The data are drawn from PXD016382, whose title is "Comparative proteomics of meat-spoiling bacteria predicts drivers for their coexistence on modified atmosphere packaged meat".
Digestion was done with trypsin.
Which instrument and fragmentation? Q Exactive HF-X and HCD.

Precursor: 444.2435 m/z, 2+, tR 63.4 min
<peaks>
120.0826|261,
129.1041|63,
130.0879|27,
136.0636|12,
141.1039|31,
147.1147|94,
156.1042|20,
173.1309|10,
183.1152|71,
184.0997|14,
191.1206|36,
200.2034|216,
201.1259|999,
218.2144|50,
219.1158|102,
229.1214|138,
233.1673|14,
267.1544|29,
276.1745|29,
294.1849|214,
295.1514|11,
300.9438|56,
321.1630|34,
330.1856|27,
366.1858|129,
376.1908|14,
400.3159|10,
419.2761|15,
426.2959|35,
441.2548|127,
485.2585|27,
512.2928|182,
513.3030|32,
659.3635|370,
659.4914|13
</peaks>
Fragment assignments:
a2	201.13
y5	659.36
F immonium	120.08
y2	294.18
y4	512.29
b2	229.12
FAF internal	366.19
y3	441.25
FA internal	219.12
y1	147.11
y1-H2O	129.10
FA-CO internal	191.12
y2-H2O	276.17
y5++	330.19
y1-NH3	130.09
b3	376.19
Top candidate: DLFAFFK 99%
Explained intensity: 80%
Backbone bonds with an ion: 5 of 6
Protein match: Replication protein RepB (BN424_pb0002, A0A1Z5AXF0)
Location: 70-76
Observed mass: 886.472 Da
Order not shown by the fragments: D1-L2